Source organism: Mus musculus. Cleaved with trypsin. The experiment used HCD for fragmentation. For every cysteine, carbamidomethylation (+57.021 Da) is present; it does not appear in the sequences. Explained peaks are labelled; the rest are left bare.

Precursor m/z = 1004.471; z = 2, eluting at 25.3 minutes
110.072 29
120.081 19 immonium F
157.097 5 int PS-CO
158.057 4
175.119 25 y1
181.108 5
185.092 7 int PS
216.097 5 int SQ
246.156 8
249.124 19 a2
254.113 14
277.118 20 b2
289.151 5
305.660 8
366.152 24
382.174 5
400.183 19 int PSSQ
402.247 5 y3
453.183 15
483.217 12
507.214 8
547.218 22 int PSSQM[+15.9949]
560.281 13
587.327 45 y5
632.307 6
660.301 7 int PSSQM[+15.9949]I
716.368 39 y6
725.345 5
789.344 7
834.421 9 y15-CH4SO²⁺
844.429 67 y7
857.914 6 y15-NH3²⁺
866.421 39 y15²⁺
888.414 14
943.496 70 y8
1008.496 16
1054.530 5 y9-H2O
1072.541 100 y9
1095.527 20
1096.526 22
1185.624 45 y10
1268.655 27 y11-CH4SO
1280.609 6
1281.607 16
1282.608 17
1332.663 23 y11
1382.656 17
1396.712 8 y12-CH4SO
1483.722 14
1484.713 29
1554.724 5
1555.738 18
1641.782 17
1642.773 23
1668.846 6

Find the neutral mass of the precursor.
2006.927 Da, the result of (m/z minus 1.00728) times 2.

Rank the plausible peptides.
FEPSSQM[+15.9949]IEVQEGQNLR
Estimated probability: 99%

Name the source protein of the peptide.
BOS complex subunit NOMO1 (Nomo1, Q6GQT9), residues 927 to 943.

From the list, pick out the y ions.
y1, y3, y5, y6, y7, y8, y9, y10, y11 and y15.

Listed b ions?
b2.